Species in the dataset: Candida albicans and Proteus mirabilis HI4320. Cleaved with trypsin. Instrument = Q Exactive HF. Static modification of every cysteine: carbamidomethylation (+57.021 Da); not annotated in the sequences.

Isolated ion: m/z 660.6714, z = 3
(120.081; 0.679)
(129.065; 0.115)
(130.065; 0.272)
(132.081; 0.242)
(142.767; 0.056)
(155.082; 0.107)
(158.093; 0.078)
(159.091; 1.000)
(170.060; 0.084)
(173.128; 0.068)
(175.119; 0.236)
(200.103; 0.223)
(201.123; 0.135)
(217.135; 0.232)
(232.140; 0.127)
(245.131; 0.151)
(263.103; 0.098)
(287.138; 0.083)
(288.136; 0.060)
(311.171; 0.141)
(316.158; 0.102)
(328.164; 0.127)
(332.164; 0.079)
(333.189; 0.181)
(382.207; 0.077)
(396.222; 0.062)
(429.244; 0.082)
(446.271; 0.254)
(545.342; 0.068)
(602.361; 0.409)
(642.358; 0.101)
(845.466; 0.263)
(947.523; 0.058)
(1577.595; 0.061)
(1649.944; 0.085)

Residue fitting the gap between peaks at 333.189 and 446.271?
Gap 113.082: leucine or isoleucine (L/I), residue mass 113.084.

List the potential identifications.
1. AGAQSIMIFDTWGGVLTGR (99%)

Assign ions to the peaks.
159.091 [W immonium] | 120.081 [F immonium] | 602.361 [y6] | 845.466 [y8] | 446.271 [y4] | 175.119 [y1] | 217.135 [internal IM-CO] | 200.103 [b3] | 333.189 [y3] | 245.131 [internal IM] | 201.123 [internal SI] | 328.164 [b4] | 232.140 [y2] | 129.065 [b2] | 316.158 [y3-NH3] | 642.358 [y7-NH3] | 263.103 [internal FD] | 429.244 [y4-NH3] | 332.164 [internal SIM] | 158.093 [y1-NH3] | 173.128 [internal SI-CO] | 545.342 [y5] | 288.136 [internal TW]

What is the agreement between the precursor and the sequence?
Theoretical m/z = 660.6718, thus error = -0.6 ppm.